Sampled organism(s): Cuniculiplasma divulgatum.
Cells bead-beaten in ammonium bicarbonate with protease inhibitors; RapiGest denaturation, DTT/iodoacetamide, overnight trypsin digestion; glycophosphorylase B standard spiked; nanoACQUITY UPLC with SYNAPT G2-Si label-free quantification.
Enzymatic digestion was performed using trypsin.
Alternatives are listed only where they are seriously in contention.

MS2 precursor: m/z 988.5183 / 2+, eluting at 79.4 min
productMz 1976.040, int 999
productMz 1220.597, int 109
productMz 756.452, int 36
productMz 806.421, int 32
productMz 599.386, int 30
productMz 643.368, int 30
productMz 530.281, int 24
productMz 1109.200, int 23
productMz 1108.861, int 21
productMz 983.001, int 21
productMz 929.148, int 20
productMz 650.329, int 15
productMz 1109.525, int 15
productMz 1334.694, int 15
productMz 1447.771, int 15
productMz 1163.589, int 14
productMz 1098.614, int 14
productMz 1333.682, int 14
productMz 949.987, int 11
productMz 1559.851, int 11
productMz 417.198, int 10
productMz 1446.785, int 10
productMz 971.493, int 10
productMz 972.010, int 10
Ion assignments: b4 417.198; b5 530.281; b6 643.368; y6 650.329; b7 756.452; y8 806.421; y12 1220.597; y13 1333.682; y13 isotope 1334.694; y15 1559.851; prec 1976.040
Likeliest peptide: DTSIILLGEDIGVDGGVFR 90%
PTMs: none; Theoretical neutral mass: 1975.0262 Da; Matched intensity: 86%; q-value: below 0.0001; Observed mass: 1975.022 Da